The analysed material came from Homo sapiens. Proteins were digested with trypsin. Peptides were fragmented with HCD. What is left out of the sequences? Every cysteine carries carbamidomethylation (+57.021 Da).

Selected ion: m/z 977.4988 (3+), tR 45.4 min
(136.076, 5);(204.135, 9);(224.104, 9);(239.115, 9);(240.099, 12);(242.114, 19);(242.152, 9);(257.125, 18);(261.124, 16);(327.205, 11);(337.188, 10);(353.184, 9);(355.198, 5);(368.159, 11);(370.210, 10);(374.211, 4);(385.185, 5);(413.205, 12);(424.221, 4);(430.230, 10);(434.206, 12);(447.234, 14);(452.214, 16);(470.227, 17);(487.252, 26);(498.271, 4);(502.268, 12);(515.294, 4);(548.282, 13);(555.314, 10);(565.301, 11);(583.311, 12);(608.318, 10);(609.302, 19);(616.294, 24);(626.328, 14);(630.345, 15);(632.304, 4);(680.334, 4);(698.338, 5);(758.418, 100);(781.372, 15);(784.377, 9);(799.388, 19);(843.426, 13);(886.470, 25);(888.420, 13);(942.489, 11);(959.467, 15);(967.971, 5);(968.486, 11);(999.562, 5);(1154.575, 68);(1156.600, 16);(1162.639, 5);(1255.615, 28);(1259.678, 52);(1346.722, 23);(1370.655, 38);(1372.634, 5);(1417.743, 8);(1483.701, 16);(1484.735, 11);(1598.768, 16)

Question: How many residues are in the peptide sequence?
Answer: Its length is 26 residues.

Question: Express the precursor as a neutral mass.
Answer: The neutral mass is 2929.475 Da, from (m/z − 1.00728) × 3.

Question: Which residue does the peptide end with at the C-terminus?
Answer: That is arginine (R).

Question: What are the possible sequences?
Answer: QIQQQPSGYVQQQASPYLQPLTGSQR (near certain)

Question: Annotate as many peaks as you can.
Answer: 758.418 [y7]; 1259.678 [y11]; 886.470 [y8]; 1346.722 [y12]; 609.302 [b5-17]; 242.114 [int(PSG)]; 630.345 [y11^2]; 626.328 [b5]; 447.234 [y4]; 548.282 [y5]; 502.268 [int(PYLQ)]; 942.489 [y17-17^2]; 608.318 [b5-18]; 370.210 [b3]; 224.104 [int(PSG-18)]; 353.184 [b3-17]; 242.152 [b2]; 1417.743 [y13]; 385.185 [int(QQQ)]; 999.562 [y9]; 1162.639 [y10]; 136.076 [imm(Y)]; 498.271 [b4]; 374.211 [int(PYL)]; 632.304 [int(PSGYVQ)]

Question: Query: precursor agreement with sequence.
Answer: The computed m/z is 977.4967; the error is therefore +2.2 ppm.

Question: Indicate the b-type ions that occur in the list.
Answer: b2, b3, b4 and b5.

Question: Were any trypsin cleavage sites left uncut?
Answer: No.

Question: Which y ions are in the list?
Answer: y4, y5, y7, y8, y9, y10, y11, y12 and y13.